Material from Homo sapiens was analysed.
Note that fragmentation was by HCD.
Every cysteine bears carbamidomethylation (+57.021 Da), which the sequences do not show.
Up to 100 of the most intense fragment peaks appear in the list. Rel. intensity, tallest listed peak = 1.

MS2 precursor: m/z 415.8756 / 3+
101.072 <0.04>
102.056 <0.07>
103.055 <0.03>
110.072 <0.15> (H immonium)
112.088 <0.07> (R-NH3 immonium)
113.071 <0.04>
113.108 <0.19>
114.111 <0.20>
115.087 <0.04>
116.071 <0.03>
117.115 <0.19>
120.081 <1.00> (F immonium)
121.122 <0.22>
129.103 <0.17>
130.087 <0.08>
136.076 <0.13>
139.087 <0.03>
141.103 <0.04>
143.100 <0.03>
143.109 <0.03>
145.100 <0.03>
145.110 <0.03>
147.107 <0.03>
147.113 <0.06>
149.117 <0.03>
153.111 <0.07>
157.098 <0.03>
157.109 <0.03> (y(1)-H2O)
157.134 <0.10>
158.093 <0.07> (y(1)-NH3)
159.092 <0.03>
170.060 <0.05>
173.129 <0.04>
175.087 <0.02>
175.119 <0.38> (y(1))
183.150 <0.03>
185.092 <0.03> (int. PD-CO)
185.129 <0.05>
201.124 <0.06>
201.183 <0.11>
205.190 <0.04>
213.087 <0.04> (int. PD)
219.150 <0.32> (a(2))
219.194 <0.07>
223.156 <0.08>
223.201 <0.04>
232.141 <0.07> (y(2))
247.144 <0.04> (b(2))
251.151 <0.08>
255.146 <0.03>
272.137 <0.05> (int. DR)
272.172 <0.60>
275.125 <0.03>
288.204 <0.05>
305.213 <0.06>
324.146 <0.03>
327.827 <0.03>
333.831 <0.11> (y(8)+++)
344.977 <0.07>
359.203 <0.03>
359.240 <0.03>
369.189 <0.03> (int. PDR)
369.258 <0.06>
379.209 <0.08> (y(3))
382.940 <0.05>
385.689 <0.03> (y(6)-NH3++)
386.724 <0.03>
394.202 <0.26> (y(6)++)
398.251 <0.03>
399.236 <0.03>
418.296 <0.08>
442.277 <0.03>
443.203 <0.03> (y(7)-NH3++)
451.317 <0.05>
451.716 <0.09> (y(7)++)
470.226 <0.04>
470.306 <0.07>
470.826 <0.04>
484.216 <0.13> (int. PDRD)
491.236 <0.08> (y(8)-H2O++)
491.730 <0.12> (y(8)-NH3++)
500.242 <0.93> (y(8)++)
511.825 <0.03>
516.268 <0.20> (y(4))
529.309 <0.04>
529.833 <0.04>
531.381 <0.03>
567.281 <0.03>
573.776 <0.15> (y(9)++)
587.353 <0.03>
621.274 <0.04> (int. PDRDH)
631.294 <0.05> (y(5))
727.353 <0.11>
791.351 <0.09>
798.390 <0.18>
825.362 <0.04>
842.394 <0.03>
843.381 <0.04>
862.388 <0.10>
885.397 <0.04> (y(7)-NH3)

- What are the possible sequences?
  VFPDRDHFGR
Certainty: very strong, 99%
Other candidates: none